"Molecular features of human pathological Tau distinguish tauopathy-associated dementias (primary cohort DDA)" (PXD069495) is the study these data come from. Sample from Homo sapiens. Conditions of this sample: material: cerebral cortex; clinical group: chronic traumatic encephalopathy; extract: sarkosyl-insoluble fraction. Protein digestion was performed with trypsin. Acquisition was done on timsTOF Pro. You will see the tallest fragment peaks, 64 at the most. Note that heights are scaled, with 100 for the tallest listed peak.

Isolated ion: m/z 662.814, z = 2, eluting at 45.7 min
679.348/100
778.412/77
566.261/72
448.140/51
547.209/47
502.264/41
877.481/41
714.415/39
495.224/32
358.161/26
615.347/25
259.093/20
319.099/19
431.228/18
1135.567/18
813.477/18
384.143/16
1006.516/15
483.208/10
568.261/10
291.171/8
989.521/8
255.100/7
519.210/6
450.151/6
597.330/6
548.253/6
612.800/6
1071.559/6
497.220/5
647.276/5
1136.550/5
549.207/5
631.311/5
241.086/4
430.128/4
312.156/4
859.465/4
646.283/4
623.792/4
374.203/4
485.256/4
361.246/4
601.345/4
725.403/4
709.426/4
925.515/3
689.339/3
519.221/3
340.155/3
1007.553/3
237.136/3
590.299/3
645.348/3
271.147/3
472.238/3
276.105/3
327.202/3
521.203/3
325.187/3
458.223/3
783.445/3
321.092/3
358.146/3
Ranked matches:
  (+42.01)-M(+15.99)EEVVIAGM(+15.99)SGK	0.99
Elemental formula: C54H93N13O21S2; Calculated monoisotopic mass: 1323.6050 Da; Share of listed intensity explained: 81%; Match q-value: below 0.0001; Species: Homo sapiens; Precursor neutral mass: 1323.613 Da
Peak annotations: 255.10: b2-CH4SO; 259.09: internal-EE; 291.17: y3; 319.10: b2; 358.16: internal-EEV; 374.20: y4-CH4SO; 384.14: b3-CH4SO; 430.13: b3-H2O; 431.23: y5-CH4SO; 448.14: b3; 483.21: b4-CH4SO; 495.22: y5; 502.26: y6-CH4SO; 519.21: a4; 547.21: b4; 548.25: y6-H2O; 566.26: y6; 615.35: y7-CH4SO; 646.28: b5; 679.35: y7; 714.42: y8-CH4SO; 778.41: y8; 859.47: y9-H2O; 877.48: y9; 1006.52: y10; 1135.57: y11